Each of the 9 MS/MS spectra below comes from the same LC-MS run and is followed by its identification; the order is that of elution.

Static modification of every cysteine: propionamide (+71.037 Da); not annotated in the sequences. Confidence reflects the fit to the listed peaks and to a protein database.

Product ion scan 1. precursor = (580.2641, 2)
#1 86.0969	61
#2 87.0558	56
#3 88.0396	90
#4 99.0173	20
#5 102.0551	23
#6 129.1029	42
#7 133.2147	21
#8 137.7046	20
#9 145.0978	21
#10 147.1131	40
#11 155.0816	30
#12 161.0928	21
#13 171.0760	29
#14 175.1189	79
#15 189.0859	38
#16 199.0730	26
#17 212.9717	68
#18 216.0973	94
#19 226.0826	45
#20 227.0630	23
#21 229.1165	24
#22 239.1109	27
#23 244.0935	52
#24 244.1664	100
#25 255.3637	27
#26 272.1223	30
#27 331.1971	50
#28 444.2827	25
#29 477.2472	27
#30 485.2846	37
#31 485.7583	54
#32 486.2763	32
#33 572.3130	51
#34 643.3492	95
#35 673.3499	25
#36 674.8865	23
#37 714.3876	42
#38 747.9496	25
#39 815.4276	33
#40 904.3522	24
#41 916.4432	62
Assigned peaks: 147.1131 is y1; 244.1664 is y2; 331.1971 is y3; 444.2827 is y4; 673.3499 is y6; 916.4432 is y8; 244.0935 is b2; 129.1029 is y1-H2O; 226.0826 is b2-H2O; 87.0558 is a1; 216.0973 is a2; 86.0969 is imm L/I; 88.0396 is imm D; 102.0551 is imm E
Candidates:
  NEDQNDLSPK [0.99]
PTMs: none
Monoisotopic mass: 1158.5153 Da
Mass error: -1.4 ppm
Explained intensity: 45%
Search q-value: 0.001
Species: Bos taurus

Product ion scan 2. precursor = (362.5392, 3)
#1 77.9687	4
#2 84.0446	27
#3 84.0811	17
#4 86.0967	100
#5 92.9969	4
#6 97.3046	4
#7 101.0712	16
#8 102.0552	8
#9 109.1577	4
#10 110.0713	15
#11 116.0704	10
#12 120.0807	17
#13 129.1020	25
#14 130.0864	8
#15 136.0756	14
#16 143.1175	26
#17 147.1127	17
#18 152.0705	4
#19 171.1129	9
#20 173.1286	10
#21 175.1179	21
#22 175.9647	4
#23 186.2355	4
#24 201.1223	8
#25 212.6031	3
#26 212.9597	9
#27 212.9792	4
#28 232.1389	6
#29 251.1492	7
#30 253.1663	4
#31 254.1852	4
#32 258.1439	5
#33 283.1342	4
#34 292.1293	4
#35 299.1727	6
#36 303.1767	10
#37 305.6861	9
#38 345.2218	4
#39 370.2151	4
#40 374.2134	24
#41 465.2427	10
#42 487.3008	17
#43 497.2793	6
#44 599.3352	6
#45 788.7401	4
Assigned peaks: 175.1179 is y1; 303.1767 is y2; 374.2134 is y3; 487.3008 is y4; 171.1129 is b2; 299.1727 is b3; 370.2151 is b4; 143.1175 is a2; 84.0446 is imm Q-NH3; 86.0967 is imm L/I; 101.0712 is imm Q
Candidates:
  GLQATQLAQR [0.99]
PTMs: none
Monoisotopic mass: 1084.5989 Da
Mass error: -2.9 ppm
Explained intensity: 50%
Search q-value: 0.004
Species: Bos taurus

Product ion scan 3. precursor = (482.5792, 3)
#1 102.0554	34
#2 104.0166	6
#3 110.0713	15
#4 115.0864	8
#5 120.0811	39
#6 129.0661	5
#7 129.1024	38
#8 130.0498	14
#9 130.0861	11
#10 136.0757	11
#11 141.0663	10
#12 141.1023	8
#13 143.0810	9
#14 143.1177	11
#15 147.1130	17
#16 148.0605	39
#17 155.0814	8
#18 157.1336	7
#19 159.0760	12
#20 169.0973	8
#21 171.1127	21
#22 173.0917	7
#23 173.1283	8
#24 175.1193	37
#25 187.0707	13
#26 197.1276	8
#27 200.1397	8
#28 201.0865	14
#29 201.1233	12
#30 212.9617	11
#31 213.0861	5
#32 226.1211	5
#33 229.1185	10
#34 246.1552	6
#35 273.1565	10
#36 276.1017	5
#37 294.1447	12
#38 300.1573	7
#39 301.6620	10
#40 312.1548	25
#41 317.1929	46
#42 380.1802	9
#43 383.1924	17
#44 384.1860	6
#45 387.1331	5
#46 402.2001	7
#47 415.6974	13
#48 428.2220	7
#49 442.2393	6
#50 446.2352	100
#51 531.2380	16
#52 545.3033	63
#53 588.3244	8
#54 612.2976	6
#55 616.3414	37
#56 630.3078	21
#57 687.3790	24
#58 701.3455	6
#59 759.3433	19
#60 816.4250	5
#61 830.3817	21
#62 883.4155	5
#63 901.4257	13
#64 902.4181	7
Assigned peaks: 175.1193 is y1; 545.3033 is y4; 273.1565 is y4(2+); 616.3414 is y5; 687.3790 is y6; 201.1233 is b2; 759.3433 is b8; 380.1802 is b8(2+); 830.3817 is b9; 415.6974 is b9(2+); 901.4257 is b10; 300.1573 is y5-NH3(2+); 883.4155 is b10-H2O; 173.1283 is a2; 102.0554 is imm E
Candidates:
  LSRGGGGCAAELQR [0.90]
PTMs: only the fixed ones
Monoisotopic mass: 1444.7205 Da
Mass error: -3.3 ppm
Explained intensity: 31%
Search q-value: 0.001
Species: Bos taurus

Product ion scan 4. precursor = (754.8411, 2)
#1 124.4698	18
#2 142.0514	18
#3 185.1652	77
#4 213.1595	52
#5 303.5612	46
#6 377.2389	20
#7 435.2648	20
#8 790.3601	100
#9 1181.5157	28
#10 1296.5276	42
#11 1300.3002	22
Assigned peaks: 790.3601 is y7; 1181.5157 is y10; 1296.5276 is y11; 213.1595 is b2; 185.1652 is a2
Candidates:
  LVDEDFPEDSSQK [0.90]
PTMs: none
Monoisotopic mass: 1507.6678 Da
Mass error: -0.1 ppm
Explained intensity: 68%
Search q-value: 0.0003
Species: Bos taurus

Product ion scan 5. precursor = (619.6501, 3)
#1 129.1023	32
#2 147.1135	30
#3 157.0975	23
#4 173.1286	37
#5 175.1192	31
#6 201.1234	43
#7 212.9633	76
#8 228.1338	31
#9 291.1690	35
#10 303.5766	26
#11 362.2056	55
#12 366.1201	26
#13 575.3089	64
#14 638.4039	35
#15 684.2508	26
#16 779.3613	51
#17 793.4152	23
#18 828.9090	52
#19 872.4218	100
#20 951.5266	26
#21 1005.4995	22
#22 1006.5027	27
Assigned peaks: 147.1135 is y1; 291.1690 is y3; 362.2056 is y4; 575.3089 is y6; 828.9090 is y16(2+); 872.4218 is y17(2+); 201.1234 is b2; 129.1023 is y1-H2O; 173.1286 is a2; 228.1338 is int LN
Candidates:
  ISVTNEHAESTLNVASGK [0.90]
PTMs: none
Monoisotopic mass: 1855.9276 Da
Mass error: +0.5 ppm
Explained intensity: 55%
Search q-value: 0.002
Species: Bos taurus

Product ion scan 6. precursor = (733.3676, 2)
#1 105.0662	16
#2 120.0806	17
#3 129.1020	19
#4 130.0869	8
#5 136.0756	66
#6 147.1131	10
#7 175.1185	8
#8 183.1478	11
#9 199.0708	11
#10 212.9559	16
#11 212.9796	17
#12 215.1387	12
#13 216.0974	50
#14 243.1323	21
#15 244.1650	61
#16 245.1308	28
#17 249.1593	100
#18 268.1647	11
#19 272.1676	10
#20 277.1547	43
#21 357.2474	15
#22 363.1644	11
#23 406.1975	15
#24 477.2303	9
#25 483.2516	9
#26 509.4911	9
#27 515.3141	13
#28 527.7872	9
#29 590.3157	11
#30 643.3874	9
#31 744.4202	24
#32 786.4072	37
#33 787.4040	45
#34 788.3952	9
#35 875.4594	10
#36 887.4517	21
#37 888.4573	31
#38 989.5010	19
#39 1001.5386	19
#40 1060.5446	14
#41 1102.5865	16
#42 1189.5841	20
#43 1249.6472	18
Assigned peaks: 147.1131 is y1; 244.1650 is y2; 357.2474 is y3; 515.3141 is y5; 643.3874 is y6; 744.4202 is y7; 875.4594 is y8; 989.5010 is y9; 1060.5446 is y10; 1189.5841 is y11; 277.1547 is b2; 406.1975 is b3; 477.2303 is b4; 129.1020 is y1-H2O; 130.0869 is y1-NH3; 249.1593 is a2; 215.1387 is int LE-CO; 216.0974 is int QS; 243.1323 is int LE; 136.0756 is imm Y
Candidates:
  YLEANMTQSALPK [0.90]
PTMs: none
Monoisotopic mass: 1464.7283 Da
Mass error: -5.2 ppm
Explained intensity: 58%
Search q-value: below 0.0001
Species: Bos taurus

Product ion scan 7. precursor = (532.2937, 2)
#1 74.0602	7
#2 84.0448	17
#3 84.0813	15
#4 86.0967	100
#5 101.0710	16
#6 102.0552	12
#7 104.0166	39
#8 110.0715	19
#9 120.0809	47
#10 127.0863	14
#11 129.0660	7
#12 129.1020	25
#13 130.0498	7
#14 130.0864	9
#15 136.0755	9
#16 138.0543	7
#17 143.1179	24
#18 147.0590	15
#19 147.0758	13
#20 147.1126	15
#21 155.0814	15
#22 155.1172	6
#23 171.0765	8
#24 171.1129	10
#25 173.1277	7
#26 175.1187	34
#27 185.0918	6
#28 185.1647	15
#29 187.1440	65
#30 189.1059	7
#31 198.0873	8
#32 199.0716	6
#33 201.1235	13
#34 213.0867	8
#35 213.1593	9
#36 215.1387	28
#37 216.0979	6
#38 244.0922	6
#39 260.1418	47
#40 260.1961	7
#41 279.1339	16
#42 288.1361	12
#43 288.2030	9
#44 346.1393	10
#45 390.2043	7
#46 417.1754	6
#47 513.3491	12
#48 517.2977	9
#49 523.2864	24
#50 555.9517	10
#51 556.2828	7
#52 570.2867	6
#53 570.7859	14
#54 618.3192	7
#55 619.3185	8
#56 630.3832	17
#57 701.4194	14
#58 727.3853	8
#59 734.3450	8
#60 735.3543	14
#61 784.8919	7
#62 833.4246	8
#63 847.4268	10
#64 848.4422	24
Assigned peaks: 147.1126 is y1; 260.1961 is y2; 517.2977 is y4; 630.3832 is y5; 701.4194 is y6; 216.0979 is b2; 129.1020 is y1-H2O; 130.0864 is y1-NH3; 198.0873 is b2-H2O; 199.0716 is b2-NH3; 346.1393 is b3-NH3; 417.1754 is b4-NH3; 101.0710 is a1; 523.2864 is precursor-H2O(2+); 84.0448 is imm E-H2O; 84.0813 is imm K-NH3; 86.0967 is imm L/I; 102.0552 is imm E; 120.0809 is imm F
Candidates:
  QSFALEQLK [0.99]
PTMs: none
Monoisotopic mass: 1062.5710 Da
Mass error: +1.8 ppm
Explained intensity: 37%
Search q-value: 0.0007
Species: Bos taurus

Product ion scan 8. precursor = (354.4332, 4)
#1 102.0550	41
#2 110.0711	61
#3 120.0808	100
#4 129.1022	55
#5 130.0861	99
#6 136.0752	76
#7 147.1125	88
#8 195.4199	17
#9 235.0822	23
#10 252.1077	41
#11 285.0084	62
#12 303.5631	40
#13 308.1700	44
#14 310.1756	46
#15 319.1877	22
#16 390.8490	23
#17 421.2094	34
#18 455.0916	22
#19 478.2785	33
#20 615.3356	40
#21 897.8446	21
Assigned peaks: 147.1125 is y1; 310.1756 is y2; 252.1077 is b2; 478.2785 is b4; 615.3356 is b5; 308.1700 is b5(2+); 129.1022 is y1-H2O; 130.0861 is y1-NH3; 421.2094 is y3-H2O; 235.0822 is b2-NH3; 102.0550 is imm E; 110.0711 is imm H; 120.0808 is imm F; 136.0752 is imm Y
Candidates:
  NHLLHVFDEYK [0.99]
PTMs: none
Monoisotopic mass: 1413.7041 Da
Mass error: -0.3 ppm
Explained intensity: 79%
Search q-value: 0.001
Species: Bos taurus

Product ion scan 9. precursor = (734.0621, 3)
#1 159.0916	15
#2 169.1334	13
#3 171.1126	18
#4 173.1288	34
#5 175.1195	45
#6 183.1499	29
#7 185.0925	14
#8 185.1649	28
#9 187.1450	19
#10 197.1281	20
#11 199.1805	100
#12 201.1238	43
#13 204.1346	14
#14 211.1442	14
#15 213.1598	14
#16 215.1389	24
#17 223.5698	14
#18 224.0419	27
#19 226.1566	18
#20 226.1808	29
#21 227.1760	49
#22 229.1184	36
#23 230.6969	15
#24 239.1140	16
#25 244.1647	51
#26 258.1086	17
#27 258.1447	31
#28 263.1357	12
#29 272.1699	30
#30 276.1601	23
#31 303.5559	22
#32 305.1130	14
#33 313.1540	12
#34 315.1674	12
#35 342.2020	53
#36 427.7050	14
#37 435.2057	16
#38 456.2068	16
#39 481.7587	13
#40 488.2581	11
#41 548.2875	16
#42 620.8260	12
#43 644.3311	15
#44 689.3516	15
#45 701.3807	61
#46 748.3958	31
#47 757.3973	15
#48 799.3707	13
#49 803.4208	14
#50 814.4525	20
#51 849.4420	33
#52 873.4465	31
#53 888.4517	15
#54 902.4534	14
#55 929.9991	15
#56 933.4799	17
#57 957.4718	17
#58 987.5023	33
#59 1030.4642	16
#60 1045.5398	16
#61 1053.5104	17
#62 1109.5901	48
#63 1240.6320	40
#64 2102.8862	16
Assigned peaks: 276.1601 is y2; 701.3807 is y6; 814.4525 is y7; 1109.5901 is y10; 1240.6320 is y11; 620.8260 is y11(2+); 873.4465 is y16(2+); 929.9991 is y17(2+); 987.5023 is y18(2+); 227.1760 is b2; 342.2020 is b3; 258.1447 is y2-H2O; 199.1805 is a2
Candidates:
  ILDLSSAFLMGTHLPNTIEK [0.90]
PTMs: none
Monoisotopic mass: 2199.1609 Da
Mass error: +1.6 ppm
Explained intensity: 34%
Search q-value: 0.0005
Species: Bos taurus

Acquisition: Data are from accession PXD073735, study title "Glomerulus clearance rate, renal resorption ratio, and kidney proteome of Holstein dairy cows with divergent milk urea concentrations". Species of origin: Bos taurus. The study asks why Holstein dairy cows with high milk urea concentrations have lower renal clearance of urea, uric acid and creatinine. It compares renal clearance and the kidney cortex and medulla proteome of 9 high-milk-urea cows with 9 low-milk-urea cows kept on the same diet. Conditions of this sample: strain: German Holstein; material: kidney cortex and medulla; medium: total mixed ration, 15% crude protein. The protein sample was treated with trypsin for digestion. MS instrument: Q Exactive HF.